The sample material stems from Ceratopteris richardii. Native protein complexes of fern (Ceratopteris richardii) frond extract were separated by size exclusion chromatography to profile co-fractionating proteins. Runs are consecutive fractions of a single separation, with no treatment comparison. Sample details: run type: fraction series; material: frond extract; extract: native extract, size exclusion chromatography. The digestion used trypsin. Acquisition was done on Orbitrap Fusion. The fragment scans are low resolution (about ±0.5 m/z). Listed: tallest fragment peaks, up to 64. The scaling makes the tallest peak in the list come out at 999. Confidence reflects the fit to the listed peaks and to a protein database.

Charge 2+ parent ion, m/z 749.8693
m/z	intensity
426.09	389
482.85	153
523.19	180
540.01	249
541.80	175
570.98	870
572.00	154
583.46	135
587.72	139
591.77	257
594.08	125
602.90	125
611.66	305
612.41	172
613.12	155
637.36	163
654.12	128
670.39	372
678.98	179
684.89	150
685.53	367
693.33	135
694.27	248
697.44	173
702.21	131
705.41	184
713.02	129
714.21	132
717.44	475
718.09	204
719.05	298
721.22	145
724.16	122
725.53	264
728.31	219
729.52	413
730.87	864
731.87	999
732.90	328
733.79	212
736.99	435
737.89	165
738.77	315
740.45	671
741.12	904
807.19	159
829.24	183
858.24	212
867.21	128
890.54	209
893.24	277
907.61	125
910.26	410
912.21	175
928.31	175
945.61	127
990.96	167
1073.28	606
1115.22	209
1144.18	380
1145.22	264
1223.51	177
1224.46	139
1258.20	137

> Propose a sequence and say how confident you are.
{"GAILANTTSVGM[Oxidation]HPN": "firm, 99%"}

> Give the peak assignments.
  426.09 b5
  523.19 b6-17
  540.01 b6
  570.98 y5
  572.00 y5 iso1
  670.39 y6
  685.53 y13^2
  721.22 y14^2
  724.16 b8-18
  740.45 precursor-18^2
  829.24 b9
  858.24 y8
  910.26 b10-18
  928.31 b10
  1073.28 y10
  1144.18 y11
  1145.22 y11 iso1

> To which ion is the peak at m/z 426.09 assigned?
Peak at m/z 426.09, assigned b5: the first 5 residues (GAILA), charge 1+.

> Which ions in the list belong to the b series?
b5, b6, b9 and b10.